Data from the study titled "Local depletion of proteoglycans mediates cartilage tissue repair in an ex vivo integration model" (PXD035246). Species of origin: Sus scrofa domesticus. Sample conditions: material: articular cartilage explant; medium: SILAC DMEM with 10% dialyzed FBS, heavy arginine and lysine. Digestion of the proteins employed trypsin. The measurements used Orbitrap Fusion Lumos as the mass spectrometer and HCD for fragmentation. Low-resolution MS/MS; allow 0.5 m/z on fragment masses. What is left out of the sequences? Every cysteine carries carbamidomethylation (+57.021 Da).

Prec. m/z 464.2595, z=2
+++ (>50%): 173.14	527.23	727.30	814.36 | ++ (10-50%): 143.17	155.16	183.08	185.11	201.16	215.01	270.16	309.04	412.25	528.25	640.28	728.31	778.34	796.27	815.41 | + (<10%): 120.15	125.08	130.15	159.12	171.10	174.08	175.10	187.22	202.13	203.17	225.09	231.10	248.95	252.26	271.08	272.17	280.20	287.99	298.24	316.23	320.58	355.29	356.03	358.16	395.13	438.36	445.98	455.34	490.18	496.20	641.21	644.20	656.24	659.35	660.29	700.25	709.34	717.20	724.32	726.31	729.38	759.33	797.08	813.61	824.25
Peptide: LSSLDNLR(+10) 0.99
Mods: a heavy SILAC label on R8 | Elemental formula: C32[13C]6H68N8[15N]4O14 | Calculated monoisotopic mass: 926.5061 Da | Precursor error: -1.7 ppm | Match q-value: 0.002 | Order not shown by the fragments: none
Interpreted peaks: 173.14 a2, 183.08 b2-H2O, 185.11 y1, 201.16 b2, 270.16 b3-H2O, 280.20 y2-H2O, 298.24 y2, 412.25 y3, 527.23 y4, 528.25 y4+i, 640.28 y5, 641.21 y5+i, 709.34 y6-H2O, 726.31 b7-NH3, 727.30 y6, 728.31 y6+i, 796.27 y7-H2O, 797.08 y7-H2O+i, 814.36 y7, 815.41 y7+i